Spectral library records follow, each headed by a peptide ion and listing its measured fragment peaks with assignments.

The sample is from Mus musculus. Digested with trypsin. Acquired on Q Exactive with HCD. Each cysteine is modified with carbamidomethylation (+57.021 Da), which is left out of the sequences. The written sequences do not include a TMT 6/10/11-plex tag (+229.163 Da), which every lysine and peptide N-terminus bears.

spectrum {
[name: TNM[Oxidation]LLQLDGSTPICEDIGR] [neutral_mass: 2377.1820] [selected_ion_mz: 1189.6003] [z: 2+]
|m/z (Th)|RelativeIntensity|label|
|---:|---:|---:|
|116.071|0.08||
|158.092|0.20|y1-NH3|
|173.150|0.07||
|175.119|0.35|y1|
|175.156|0.07||
|176.160|0.13||
|183.149|0.09||
|186.153|0.06||
|188.160|0.08||
|215.114|0.11|y2-NH3|
|230.170|0.60|whole tag|
|232.141|0.10|y2|
|287.192|0.07||
|290.081|0.06|internal-CE|
|303.223|0.15|a1|
|331.218|0.27|b1|
|345.224|1.00|y3|
|405.108|0.21|internal-CED|
|417.266|0.22|a2|
|445.261|0.45|b2|
|460.251|0.17|y4|
|500.303|0.20||
|528.298|0.44|b3-CH4SO|
|592.298|0.15|b3|
|613.387|0.16||
|615.244|0.09|internal-PICED|
|641.382|0.35|b4-CH4SO|
|705.381|0.08|b4|
|726.472|0.08||
|749.323|0.06|y6|
|754.466|0.27|b5-CH4SO|
|771.490|0.06||
|882.526|0.26|b6-CH4SO|
|946.525|0.07|b6|
|959.459|0.19|y8|
|995.607|0.08|b7-CH4SO|
|1110.632|0.18|b8-CH4SO|
|1157.600|0.16|b8-NH3|
|1204.564|0.40|y11|
|1433.679|0.07||
}
Est. probability: 99%